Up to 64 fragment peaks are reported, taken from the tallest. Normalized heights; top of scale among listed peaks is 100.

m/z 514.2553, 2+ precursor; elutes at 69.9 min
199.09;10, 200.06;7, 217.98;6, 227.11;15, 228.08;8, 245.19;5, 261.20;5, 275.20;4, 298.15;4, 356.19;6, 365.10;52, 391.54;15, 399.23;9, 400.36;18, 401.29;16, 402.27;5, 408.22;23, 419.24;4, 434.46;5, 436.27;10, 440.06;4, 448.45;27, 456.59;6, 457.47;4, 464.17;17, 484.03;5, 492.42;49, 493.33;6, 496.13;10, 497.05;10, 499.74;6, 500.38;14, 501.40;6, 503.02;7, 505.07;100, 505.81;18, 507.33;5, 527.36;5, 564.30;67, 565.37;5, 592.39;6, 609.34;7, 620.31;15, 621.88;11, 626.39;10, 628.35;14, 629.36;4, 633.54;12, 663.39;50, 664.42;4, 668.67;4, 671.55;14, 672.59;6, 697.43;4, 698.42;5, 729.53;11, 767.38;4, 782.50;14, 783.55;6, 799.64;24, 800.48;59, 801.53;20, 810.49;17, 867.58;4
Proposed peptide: C[+57.0215]GFVGVFNK - 0.99
Formula: C47H70N12O12S
Calculated monoisotopic mass: 1026.4957 Da
Error: +0.4 ppm
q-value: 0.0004
Organism: Bacillus subtilis
Neutral mass: 1026.496 Da
Annotation: {"precursor-H2O++": 505.07, "y5": 564.30, "b3": 365.10, "y6": 663.39, "y3": 408.22, "y7": 810.49, "b4": 464.17, "b6": 620.31, "b2": 217.98, "y5 isotope": 565.37, "y2": 261.20, "y4": 507.33, "y6 isotope": 664.42, "y8": 867.58, "b7": 767.38}

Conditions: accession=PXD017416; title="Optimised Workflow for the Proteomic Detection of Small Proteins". Taxonomy: Bacillus subtilis subsp. subtilis str. 168. Sample details: strain: 168 trp+; material: cells; extract: Lys-C digest; method: LTQ Orbitrap Elite, CID. Fragmentation was done with CID. Low-resolution MS/MS; allow 0.5 m/z on fragment masses.